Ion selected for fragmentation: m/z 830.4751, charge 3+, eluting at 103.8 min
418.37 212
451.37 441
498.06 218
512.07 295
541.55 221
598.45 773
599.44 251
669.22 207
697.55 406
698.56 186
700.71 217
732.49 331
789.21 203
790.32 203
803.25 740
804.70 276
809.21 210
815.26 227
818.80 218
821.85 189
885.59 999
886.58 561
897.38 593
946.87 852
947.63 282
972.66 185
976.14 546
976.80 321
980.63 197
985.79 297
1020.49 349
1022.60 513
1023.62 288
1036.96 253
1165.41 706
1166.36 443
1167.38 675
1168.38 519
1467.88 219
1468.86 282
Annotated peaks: y1 +K(tmtpro) (451.37), y2 +F (598.45), y3 +V (697.55), y5 +GM (885.59), y6 +H (1022.60), y6(2+) (512.07), y17(2+) (1036.96), b1 +(tmtpro)-I (418.37), b5 (732.49), b7(2+) +VY (498.06), b8(2+) +S (541.55), b12 (1467.88), b13(2+) +H (803.25), b15(2+) +GM (897.38), b16(2+) +V (946.87), b17(2+) +F (1020.49), y2 M+1 (599.44), y3 M+1 (698.56), y5 M+1 (886.58), y6 M+1 (1023.62)
ID: (tmtpro)-ILGSGVYSSSVLHGMVFK(tmtpro)
ID confidence: 90%
Modified residues: a TMTpro tag on the N-terminus and a TMTpro tag on K18
Monoisotopic mass: 2488.4009 Da
Cleavages seen: 9 of 17
Protein: T-complex protein 1 subunit theta (Cct8, D4ACB8)
Location: 207-224
Protein's organism: Rattus norvegicus
Observed mass: 2488.403 Da
Order not shown by the fragments: L2-G5, V6-Y7, S9-L12, G14-M15

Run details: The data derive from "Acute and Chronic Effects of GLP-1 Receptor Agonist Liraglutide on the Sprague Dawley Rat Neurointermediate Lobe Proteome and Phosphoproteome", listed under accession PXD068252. Taxonomy: Rattus norvegicus. The protease used was trypsin. Instrument: Orbitrap Fusion Lumos; fragmentation: CID. Fragment tolerance: 0.5 m/z.